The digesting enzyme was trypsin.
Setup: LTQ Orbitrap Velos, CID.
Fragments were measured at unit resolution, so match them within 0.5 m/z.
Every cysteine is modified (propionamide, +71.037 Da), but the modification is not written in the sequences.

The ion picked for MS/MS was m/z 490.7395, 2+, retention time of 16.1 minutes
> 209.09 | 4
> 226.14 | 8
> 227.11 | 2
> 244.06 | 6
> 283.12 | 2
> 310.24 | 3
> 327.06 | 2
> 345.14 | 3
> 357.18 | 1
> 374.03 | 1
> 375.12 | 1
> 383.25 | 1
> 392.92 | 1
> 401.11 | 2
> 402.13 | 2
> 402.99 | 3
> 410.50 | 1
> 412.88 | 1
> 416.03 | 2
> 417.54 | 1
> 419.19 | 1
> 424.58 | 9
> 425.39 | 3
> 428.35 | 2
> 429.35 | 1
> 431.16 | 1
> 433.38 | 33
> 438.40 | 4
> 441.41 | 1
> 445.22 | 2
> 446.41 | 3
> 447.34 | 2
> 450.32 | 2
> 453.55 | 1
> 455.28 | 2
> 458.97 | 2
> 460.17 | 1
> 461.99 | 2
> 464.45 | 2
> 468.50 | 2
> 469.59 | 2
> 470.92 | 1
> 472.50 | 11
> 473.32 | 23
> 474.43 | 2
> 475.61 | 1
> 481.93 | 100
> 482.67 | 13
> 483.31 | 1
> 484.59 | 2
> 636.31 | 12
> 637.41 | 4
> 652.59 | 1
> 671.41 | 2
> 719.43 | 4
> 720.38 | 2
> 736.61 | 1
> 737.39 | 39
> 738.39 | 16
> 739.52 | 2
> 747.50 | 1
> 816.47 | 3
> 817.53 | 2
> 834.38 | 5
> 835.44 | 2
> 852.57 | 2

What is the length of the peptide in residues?
Peptide length = 7 residues.

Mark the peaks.
310.24 y2, 473.32 y3, 636.31 y4, 737.39 y5, 433.38 y6++, 244.06 b2, 345.14 b3, 834.38 b6, 455.28 y3-H2O, 719.43 y5-H2O, 226.14 b2-H2O, 816.47 b6-H2O, 481.93 parent-H2O++, 482.67 parent-NH3++, 474.43 y3 isotope, 637.41 y4 isotope, 738.39 y5 isotope, 817.53 b6-H2O isotope, 835.44 b6 isotope

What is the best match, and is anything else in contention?
DKTYYYK
How sure: 99%
Not ruled out: none

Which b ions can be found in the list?
b2, b3 and b6.

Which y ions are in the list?
y2, y3, y4, y5 and y6.

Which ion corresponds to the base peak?
Peak m/z 481.93 -> parent-H2O++: the whole peptide after loss of water.

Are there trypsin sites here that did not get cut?
Missed cleavage count: 1; located after K2.